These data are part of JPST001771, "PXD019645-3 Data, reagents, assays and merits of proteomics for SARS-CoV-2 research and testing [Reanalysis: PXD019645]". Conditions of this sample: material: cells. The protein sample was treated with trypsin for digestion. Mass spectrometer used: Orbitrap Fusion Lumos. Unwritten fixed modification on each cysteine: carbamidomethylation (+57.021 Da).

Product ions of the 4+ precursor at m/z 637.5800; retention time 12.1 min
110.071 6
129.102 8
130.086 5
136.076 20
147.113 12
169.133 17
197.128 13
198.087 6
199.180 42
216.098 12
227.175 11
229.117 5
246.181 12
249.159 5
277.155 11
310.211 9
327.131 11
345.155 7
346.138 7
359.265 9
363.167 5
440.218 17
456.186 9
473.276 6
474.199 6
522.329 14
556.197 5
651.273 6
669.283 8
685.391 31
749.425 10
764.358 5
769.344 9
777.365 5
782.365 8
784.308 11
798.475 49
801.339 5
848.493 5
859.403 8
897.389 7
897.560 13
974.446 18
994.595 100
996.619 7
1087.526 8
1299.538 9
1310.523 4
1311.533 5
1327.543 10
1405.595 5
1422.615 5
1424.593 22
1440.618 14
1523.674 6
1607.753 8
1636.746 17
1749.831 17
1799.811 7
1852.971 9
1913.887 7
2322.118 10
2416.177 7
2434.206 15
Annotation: y1 +K (147.113), y2 +V (246.181), y3 +L (359.265), y4 +Y (522.329), y5 +Y (685.391), y6 +I (798.475), y8 +PV (994.595), y16 (1852.971), y21 (2434.206), b2 +IL (227.175), b7 (782.365), b14++ (777.365), b16 +PV (1749.831), y1-H2O (129.102), y1-NH3 (130.086), y21-H2O (2416.177), b7-H2O (764.358), a2 (199.180), internal PV-CO (169.133), internal PV (197.128), internal LD (229.117), internal IY-CO (249.159), internal IY (277.155), internal PVI (310.211), internal YY (327.131), internal IYY (440.218), internal PVIY (473.276), internal PVIYYL (749.425), immonium H (110.071), immonium Y (136.076)
Assignment: ILDESHSIDKDNGEPVIYYLVK
Match probability: 99%
Elemental formula: C115H179N27O38; Monoisotopic mass: 2546.2904 Da; Backbone bonds with an ion: 11 of 21; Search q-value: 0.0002; Residues the ladder does not order: D3-H6, I8-E14, P15-V16